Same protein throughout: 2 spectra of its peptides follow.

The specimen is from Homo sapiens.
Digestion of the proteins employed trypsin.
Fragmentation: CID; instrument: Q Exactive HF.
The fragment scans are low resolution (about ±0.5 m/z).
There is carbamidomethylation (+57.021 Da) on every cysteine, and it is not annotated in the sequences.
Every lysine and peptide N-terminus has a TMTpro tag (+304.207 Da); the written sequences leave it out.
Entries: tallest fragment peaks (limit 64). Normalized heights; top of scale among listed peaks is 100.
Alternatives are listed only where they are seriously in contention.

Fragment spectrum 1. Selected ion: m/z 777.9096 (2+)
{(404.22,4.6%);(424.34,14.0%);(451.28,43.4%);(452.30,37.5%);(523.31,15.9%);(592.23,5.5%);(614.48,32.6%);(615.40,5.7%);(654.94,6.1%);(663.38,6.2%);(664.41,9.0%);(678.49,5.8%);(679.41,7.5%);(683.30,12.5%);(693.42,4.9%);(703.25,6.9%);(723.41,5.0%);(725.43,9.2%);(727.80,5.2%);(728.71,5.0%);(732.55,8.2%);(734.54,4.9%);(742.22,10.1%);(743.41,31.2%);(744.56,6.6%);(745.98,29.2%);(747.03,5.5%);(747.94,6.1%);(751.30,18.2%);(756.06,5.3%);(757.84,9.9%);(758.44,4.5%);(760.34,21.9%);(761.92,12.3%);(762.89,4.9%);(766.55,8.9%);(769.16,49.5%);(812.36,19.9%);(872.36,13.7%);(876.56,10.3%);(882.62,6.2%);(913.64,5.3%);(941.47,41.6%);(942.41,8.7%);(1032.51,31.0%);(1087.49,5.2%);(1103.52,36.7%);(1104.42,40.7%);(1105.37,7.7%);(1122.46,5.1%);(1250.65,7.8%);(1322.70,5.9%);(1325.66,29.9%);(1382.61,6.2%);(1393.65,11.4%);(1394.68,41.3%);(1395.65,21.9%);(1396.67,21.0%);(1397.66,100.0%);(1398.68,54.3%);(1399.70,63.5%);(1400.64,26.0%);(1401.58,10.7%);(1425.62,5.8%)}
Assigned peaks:
- 769.16: prec-H2O^2+
- 451.28: y1
- 941.47: b5
- 1104.42: b6
- 1103.52: y6
- 614.48: y2
- 743.41: y3
- 1032.51: y5
- 812.36: b4
- 523.31: b2
- 424.34: a1
- 872.36: y4
- 683.30: b3
- 725.43: y3-H2O
- 942.41: b5 isotope
- 1105.37: b6 isotope
- 744.56: y3 isotope
- 615.40: y2 isotope
- 1087.49: b6-NH3
Top hit: FACEEYK, 0.99

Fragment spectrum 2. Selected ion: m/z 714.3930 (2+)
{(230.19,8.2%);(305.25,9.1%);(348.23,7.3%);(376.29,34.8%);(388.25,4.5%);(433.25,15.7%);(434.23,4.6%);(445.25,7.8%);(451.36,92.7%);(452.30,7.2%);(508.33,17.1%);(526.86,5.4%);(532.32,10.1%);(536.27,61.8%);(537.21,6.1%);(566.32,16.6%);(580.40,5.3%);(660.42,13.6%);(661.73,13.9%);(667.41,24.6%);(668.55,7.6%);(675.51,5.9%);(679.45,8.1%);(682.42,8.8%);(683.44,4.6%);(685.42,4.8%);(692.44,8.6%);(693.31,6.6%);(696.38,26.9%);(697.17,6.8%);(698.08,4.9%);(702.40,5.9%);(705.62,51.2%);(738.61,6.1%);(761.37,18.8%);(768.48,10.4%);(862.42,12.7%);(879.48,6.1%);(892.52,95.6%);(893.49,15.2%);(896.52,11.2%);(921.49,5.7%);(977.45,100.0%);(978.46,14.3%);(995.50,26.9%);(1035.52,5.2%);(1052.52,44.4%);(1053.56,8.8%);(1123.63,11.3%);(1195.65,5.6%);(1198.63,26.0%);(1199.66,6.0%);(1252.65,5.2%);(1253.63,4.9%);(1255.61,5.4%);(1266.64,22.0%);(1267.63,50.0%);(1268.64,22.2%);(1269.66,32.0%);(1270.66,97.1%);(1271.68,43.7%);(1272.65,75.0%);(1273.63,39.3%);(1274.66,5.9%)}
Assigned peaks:
- 977.45: b6
- 892.52: y5
- 451.36: y1
- 536.27: b2
- 705.62: prec-H2O^2+
- 1052.52: y6
- 376.29: b1
- 667.41: y3
- 761.37: b4
- 508.33: a2
- 566.32: y2
- 433.25: y1-H2O
- 893.49: y5 isotope
- 978.46: b6 isotope
- 862.42: b5
- 1053.56: y6 isotope
- 668.55: y3 isotope
- 348.23: a1
- 452.30: y1 isotope
- 537.21: b2 isotope
- 526.86: y6^2+
- 1035.52: y6-NH3
Top hit: ACPQTDK, 0.95

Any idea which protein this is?
Histone-lysine N-methyltransferase SETD2 (SETD2, Q9BYW2).